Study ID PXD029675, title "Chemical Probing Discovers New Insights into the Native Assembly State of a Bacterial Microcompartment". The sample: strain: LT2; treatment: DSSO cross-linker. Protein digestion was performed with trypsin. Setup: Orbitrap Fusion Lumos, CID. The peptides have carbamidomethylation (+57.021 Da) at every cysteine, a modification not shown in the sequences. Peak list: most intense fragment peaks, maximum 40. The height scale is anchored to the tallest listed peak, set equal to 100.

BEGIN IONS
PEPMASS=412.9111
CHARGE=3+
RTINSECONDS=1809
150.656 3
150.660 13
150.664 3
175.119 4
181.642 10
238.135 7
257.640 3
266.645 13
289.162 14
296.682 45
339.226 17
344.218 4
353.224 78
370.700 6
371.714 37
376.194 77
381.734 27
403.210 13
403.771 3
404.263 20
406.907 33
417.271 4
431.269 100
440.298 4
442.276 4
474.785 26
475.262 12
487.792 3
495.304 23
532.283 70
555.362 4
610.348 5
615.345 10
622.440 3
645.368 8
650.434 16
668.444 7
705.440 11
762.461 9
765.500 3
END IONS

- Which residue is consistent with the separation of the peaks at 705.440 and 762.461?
  They sit 57.021 apart, and that matches glycine (G) (residue mass 57.021).

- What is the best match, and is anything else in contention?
  QRPIPLGVSNR
Assignment confidence: 0.99

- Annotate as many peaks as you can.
  175.119: y1 +R | 289.162: y2 +N | 376.194: y3 +S | 475.262: y4 +V | 238.135: y4++ | 532.283: y5 +G | 266.645: y5++ | 645.368: y6 +L | 371.714: y7++ +P | 495.304: b4 | 296.682: b5++ +P | 705.440: b6 +L | 353.224: b6++ | 762.461: b7 +G | 381.734: b7++ | 431.269: b8++ +V | 474.785: b9++ +S | 257.640: y5-H2O++ | 344.218: b6-H2O++ | 406.907: p-H2O+++

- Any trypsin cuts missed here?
  No missed sites.

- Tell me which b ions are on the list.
  b4, b5, b6, b7, b8 and b9.